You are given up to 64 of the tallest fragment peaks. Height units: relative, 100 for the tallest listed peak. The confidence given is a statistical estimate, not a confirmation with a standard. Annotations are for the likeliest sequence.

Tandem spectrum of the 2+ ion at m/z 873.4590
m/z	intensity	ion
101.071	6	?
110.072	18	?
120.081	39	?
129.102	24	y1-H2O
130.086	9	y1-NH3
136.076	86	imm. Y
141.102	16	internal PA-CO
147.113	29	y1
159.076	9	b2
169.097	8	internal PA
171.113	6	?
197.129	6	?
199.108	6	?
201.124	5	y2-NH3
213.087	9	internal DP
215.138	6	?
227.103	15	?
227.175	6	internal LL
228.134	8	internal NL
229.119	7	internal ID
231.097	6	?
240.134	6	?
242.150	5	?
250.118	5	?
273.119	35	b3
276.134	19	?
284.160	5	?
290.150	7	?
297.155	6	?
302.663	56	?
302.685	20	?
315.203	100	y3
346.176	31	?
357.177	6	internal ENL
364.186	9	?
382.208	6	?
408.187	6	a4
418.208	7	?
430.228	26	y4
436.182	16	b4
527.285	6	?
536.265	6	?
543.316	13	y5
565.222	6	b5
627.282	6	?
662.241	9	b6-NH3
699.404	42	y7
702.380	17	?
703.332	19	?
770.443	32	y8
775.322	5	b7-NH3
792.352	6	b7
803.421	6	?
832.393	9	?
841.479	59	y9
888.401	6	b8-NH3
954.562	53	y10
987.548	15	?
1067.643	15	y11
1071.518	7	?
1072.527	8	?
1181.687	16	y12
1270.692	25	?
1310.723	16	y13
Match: TGNYENLLAAGVIDPAK
Probability: 99%
Intensity explained: 62%
Bond coverage: 13 of 16
Neutral mass: 1744.903 Da
Order taken from the database: T1-G2, G11-V12, P15-A16

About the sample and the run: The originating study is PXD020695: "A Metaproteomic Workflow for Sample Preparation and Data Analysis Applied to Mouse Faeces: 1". Sample conditions: organism: mouse gut metagenome; material: faeces. Digestion protease: trypsin. Mass spectrometer: Q Exactive HF. Fragmentation method: HCD.